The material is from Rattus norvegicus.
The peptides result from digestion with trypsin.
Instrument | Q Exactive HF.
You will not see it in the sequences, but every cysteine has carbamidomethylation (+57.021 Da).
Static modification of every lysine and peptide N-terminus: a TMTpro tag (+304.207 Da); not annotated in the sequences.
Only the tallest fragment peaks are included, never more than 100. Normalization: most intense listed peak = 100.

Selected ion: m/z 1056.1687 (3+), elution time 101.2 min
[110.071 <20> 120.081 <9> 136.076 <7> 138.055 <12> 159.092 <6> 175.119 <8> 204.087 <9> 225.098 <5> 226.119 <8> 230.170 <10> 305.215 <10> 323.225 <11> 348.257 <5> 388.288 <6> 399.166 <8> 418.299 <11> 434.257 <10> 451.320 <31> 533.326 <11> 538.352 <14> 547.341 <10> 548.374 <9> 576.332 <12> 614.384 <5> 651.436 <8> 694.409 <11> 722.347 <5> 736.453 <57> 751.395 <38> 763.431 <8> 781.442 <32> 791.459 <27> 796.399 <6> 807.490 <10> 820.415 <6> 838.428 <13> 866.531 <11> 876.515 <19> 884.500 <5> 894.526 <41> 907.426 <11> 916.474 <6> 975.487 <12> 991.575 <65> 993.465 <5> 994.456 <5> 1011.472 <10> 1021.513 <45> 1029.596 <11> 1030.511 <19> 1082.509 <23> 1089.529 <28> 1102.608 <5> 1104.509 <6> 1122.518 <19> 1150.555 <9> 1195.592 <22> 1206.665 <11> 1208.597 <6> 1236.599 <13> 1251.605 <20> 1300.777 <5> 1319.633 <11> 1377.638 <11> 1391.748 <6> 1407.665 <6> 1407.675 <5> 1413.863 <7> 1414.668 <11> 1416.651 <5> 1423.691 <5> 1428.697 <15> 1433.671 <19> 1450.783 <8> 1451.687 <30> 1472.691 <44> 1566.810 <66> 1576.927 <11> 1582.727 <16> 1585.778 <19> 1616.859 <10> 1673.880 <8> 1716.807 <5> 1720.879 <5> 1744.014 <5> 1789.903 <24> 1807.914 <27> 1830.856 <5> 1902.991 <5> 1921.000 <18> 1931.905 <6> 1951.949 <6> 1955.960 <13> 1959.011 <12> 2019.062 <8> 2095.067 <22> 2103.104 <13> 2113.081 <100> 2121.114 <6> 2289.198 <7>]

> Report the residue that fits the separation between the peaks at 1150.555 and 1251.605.
Between the peaks lies a gap of 101.050, matching threonine (T), for which the residue mass is 101.048.

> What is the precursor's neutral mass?
Using (m/z − 1.00728) × 3, the mass is 3165.484 Da.

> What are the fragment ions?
{"y1": 175.119, "y6": 796.399, "y8": 1021.513, "y9": 1150.555, "y10": 1251.605, "y11": 1414.668, "b1": 418.299, "b2": 533.326, "b3": 751.395, "b4": 838.428, "b5": 975.487, "b6": 1089.529, "b7": 1236.599, "b9": 1451.687, "b10": 1582.727, "y7-NH3": 907.426, "b4-H2O": 820.415, "b8-H2O": 1319.633, "b9-H2O": 1433.671, "a7": 1208.597, "a9": 1423.691, "imm. H": 110.071, "imm. F": 120.081, "imm. Y": 136.076, "imm. W": 159.092, "cleaved tag": 305.215}

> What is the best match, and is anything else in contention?
LDW(+31.99)SHNFTNMLGYTEPQFTELMR
Probability correct: 0.90
Runners-up: none in contention